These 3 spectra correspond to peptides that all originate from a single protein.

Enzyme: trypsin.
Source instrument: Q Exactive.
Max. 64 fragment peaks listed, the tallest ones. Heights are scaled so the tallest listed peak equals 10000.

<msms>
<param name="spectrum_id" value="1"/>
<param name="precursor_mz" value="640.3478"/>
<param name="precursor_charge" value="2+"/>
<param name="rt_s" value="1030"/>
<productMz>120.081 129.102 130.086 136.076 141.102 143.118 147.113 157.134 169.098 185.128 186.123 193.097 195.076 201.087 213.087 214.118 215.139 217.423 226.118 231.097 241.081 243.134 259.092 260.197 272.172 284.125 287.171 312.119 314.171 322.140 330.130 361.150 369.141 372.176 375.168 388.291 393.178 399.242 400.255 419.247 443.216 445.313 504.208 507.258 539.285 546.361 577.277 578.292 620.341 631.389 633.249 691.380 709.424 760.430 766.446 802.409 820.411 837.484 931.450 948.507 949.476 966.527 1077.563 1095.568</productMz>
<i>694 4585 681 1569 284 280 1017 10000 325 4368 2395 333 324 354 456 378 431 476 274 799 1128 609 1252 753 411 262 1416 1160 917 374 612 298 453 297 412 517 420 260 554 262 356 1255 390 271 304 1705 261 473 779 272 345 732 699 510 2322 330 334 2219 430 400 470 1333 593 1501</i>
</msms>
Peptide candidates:
1) AIEEAGYTGKIK 0.99
Peak annotations: y1 147.113 | y2 260.197 | y3 388.291 | y4 445.313 | y5 546.361 | y6 709.424 | y7 766.446 | y8 837.484 | y8^2+ 419.247 | y9 966.527 | y10 1095.568 | b2 185.128 | b3 314.171 | b4 443.216 | y1-H2O 129.102 | y1-NH3 130.086 | y9-H2O 948.507 | y10-H2O 1077.563 | y10-H2O^2+ 539.285 | a2 157.134 | GK internal 186.123 | EA internal 201.087 | IE-CO internal 215.139 | EE-CO internal 231.097 | EE-H2O internal 241.081 | IE internal 243.134 | EE internal 259.092 | TGK internal 287.171 | EEA-H2O internal 312.119 | GYT internal 322.140 | EEA internal 330.130 | IEE internal 372.176 | AGYT internal 393.178 | TGKI internal 400.255 | Imm-Y 136.076

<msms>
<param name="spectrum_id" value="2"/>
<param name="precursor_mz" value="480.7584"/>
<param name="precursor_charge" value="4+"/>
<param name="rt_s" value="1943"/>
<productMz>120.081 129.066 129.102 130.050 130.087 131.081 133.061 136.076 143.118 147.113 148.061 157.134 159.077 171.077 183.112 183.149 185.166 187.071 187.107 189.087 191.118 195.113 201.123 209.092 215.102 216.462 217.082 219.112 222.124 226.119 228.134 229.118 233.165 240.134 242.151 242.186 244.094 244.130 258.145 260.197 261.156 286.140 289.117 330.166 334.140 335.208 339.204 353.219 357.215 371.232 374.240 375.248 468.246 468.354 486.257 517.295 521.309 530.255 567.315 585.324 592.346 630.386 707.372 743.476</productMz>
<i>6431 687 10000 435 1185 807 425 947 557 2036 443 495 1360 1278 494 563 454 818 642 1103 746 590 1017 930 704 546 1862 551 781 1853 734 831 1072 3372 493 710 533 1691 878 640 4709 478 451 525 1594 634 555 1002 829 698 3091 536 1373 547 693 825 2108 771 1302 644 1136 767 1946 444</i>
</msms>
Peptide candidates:
1) EKLDVKDQSAVDAFLNK 0.99
Peak annotations: y1 147.113 | y2 261.156 | y2^2+ 131.081 | y3 374.240 | y4 521.309 | y5 592.346 | y6 707.372 | b2 258.145 | b3 371.232 | b4 486.257 | b5 585.324 | b6^2+ 357.215 | y1-H2O 129.102 | y1-NH3 130.087 | y2-NH3 244.130 | b2-H2O 240.134 | b3-H2O 353.219 | b4-H2O 468.246 | b5-H2O 567.315 | SA internal 159.077 | DA internal 187.071 | DV-CO internal 187.107 | AF-CO internal 191.118 | LD-CO internal 201.123 | DV internal 215.102 | AF internal 219.112 | LN internal 228.134 | LD internal 229.118 | KL internal 242.186 | DQ internal 244.094 | AVD internal 286.140 | DAF internal 334.140 | Imm-F 120.081

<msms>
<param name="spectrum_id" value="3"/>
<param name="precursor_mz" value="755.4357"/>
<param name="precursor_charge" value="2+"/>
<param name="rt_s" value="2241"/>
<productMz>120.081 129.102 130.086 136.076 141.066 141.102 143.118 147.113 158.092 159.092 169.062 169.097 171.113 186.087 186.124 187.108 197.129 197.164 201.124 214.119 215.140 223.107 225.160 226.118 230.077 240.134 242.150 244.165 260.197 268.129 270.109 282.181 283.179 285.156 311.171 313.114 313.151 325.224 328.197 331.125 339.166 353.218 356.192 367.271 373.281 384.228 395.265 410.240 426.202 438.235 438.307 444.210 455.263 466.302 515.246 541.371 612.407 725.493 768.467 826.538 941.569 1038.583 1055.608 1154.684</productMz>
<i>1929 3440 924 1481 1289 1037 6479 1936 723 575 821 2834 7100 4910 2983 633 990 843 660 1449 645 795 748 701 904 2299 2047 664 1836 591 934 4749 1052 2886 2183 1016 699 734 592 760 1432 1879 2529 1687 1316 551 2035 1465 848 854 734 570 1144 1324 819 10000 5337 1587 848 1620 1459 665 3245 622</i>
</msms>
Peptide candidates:
1) AVANVNDTIAPALIK 0.99
Peak annotations: y1 147.113 | y2 260.197 | y3 373.281 | y5 541.371 | y6 612.407 | y7 725.493 | y8 826.538 | y9 941.569 | y10 1055.608 | y11 1154.684 | b2 171.113 | b3 242.150 | b4 356.192 | b5 455.263 | y1-H2O 129.102 | y1-NH3 130.086 | y10-NH3 1038.583 | b4-NH3 339.166 | b5-NH3 438.235 | a2 143.118 | a4 328.197 | AP-CO internal 141.102 | AN-CO internal 158.092 | AP internal 169.097 | AN internal 186.087 | NV-CO internal 186.124 | TI-H2O internal 197.129 | NV internal 214.119 | TI internal 215.140 | ND internal 230.077 | APA internal 240.134 | IAP internal 282.181 | VAN internal 285.156 | NDT-H2O internal 313.114 | NDT internal 331.125 | IAPA internal 353.218 | PALI internal 395.265 | NDTI internal 444.210

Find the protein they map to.
Enolase (ENO, Q9HDT3, Alternaria alternata).

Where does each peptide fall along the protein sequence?
AVANVNDTIAPALIK (65-79), EKLDVKDQSAVDAFLNK (80-96), AIEEAGYTGKIK (231-242).

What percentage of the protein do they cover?
Coverage 10% (44/438 residues).